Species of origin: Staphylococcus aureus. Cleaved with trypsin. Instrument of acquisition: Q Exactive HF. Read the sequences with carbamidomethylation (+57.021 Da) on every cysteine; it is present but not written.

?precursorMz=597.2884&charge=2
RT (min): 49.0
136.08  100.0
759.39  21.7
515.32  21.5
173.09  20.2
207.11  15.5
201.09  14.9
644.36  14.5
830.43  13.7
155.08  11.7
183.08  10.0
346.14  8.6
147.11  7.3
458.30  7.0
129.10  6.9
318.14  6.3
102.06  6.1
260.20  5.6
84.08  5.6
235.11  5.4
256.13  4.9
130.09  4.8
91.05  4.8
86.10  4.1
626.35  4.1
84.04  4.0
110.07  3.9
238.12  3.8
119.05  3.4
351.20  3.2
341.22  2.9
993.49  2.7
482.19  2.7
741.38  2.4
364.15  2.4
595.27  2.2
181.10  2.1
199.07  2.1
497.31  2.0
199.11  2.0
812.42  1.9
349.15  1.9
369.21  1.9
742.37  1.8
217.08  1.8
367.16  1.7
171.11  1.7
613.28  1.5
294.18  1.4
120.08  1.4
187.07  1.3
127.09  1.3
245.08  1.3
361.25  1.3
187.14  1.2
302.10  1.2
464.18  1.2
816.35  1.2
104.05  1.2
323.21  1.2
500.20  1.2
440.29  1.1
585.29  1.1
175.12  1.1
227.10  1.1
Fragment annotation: 84.04 (E-H2O immonium), 84.08 (K-NH3 immonium), 86.10 (L/I immonium), 102.06 (a(1)), 127.09 (internal-GP-CO), 129.10 (y(1)-H2O), 130.09 (y(1)-NH3), 136.08 (Y immonium), 147.11 (y(1)), 155.08 (internal-GP), 171.11 (internal-PT-CO), 173.09 (a(2)), 181.10 (internal-PT-H2O), 183.08 (b(2)-H2O), 187.07 (internal-AN(deam)), 199.11 (internal-PT), 201.09 (b(2)), 207.11 (internal-AY-CO), 217.08 (internal-N(deam)E-CO), 235.11 (internal-AY), 238.12 (internal-GPT-H2O), 245.08 (internal-N(deam)E), 256.13 (internal-GPT), 260.20 (y(2)), 302.10 (internal-N(deam)EG), 346.14 (b(3)-H2O), 361.25 (y(3)), 364.15 (b(3)), 369.21 (internal-GPTL), 440.29 (y(4)-H2O), 458.30 (y(4)), 497.31 (y(5)-H2O), 515.32 (y(5)), 626.35 (y(6)-H2O), 644.36 (y(6)), 741.38 (y(7)-H2O), 742.37 (y(7)-NH3), 759.39 (y(7)), 812.42 (y(8)-H2O), 830.43 (y(8)), 993.49 (y(9))
Sequences that fit:
1. EAYAN(deam)EGPTLK	high
Chemical formula: C52H80N12O20
Calculated mass: 1192.5612 Da
Precursor mass error: +0.9 ppm
Intensity explained: 88%
Cleavages seen: 9 of 10
Protein match: Large ribosomal subunit protein uL22 (rplV, Q99S26)
Protein positions: 73-83
Order not shown by the fragments: E1-A2